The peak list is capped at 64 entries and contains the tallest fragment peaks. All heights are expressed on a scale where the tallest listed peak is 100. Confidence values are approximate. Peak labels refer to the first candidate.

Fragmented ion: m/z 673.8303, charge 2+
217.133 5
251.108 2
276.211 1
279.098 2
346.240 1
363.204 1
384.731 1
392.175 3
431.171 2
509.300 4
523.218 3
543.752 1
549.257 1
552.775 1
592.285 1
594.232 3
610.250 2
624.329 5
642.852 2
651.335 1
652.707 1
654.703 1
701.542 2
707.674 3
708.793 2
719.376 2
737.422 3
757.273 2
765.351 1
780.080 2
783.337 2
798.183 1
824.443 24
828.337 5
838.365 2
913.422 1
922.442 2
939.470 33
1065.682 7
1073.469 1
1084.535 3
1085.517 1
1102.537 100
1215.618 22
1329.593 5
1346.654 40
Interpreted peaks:
  346.240 y3
  509.300 y4
  624.329 y5
  737.422 y6
  824.443 y7
  939.470 y8
  1102.537 y9
  1215.618 y10
  523.218 b4
  610.250 b5
  838.365 b7
  922.442 y8-NH3
  1084.535 y9-H2O
  1085.517 y9-NH3
  217.133 a2
  1346.654 precursor
  279.098 int. YD
  363.204 int. YAK
  392.175 int. IYD
  431.171 int. DSLD
Proposed peptide: MIYDSLDYAKK, 99%
Modifications: none
Monoisotopic mass: 1345.6588 Da
Precursor error: -9.5 ppm
Explained intensity: 83%
Backbone bonds with an ion: 8 of 10
Source protein: Small ribosomal subunit protein eS24 (RPS24, P62847)
Location: 74-84

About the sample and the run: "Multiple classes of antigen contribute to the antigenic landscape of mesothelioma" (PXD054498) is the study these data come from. The sample originates from Homo sapiens. Experimental condition: material: pleural effusion cells; clinical group: epithelioid malignant pleural mesothelioma; extract: HLA class I peptides (W6/32 immunoprecipitation). Enzyme: none (no digestion step). The mass spectrometer used for acquisition was Bruker Daltonics timsTOF series.